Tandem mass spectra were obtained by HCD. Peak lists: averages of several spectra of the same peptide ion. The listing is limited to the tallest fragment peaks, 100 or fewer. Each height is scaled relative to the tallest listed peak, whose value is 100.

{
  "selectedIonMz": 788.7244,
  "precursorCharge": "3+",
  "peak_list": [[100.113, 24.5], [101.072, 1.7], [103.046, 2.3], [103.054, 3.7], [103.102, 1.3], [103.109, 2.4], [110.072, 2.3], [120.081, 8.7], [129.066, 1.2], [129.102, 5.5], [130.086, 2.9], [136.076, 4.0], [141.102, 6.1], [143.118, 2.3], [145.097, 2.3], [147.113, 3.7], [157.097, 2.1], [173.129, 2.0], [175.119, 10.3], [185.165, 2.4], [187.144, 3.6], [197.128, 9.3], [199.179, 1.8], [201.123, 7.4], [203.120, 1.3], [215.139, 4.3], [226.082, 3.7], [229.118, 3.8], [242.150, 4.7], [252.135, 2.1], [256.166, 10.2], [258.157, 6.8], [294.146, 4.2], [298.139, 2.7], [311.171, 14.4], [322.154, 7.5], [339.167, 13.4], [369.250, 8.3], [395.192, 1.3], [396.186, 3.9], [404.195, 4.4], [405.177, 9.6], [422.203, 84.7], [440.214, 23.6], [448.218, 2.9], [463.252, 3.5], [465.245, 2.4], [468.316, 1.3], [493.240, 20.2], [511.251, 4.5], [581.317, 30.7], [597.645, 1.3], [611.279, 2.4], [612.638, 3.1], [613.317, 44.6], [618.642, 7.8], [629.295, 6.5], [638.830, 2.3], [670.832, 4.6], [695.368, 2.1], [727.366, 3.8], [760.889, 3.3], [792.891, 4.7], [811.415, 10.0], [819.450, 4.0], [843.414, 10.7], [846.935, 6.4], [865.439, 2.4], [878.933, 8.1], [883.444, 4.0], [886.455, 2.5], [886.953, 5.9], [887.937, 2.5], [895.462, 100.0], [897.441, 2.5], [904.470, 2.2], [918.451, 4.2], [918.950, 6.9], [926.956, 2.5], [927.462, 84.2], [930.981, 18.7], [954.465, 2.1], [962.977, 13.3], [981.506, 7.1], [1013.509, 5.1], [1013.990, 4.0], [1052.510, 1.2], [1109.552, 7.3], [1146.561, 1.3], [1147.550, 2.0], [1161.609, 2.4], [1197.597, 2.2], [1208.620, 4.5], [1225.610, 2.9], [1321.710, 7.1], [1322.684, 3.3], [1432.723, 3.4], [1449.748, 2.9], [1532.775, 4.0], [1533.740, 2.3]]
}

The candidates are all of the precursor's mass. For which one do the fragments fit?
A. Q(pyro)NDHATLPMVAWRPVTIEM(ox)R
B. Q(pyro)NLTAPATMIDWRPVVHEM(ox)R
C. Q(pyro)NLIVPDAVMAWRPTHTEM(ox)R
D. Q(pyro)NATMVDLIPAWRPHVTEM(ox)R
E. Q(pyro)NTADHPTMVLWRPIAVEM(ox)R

Final answer: B, Q(pyro)NLTAPATMIDWRPVVHEM(ox)R.

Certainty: near certain, 99%
Peak annotations: [(175.119, "y1"), (322.154, "y2"), (883.444, "y7"), (613.317, "y9++"), (670.832, "y10++"), (727.366, "y11++"), (792.891, "y12++"), (843.414, "y13++"), (878.933, "y14++"), (927.462, "y15++"), (962.977, "y16++"), (1013.509, "y17++"), (226.082, "b2"), (339.167, "b3"), (440.214, "b4"), (511.251, "b5"), (258.157, "y2-CH4SO"), (819.450, "y7-CH4SO"), (865.439, "y7-H2O"), (581.317, "y9-CH4SO++"), (638.830, "y10-CH4SO++"), (695.368, "y11-CH4SO++"), (760.889, "y12-CH4SO++"), (811.415, "y13-CH4SO++"), (846.935, "y14-CH4SO++"), (895.462, "y15-CH4SO++"), (918.451, "y15-H2O++"), (918.950, "y15-NH3++"), (930.981, "y16-CH4SO++"), (954.465, "y16-NH3++"), (981.506, "y17-CH4SO++"), (422.203, "b4-H2O"), (493.240, "b5-H2O"), (311.171, "a3"), (187.144, "int(LT-CO)"), (197.128, "int(PV)"), (201.123, "int(ID-CO)"), (215.139, "int(LT)"), (229.118, "int(ID)"), (465.245, "int(VVHE)"), (629.295, "int(PATMID)"), (110.072, "imm H")]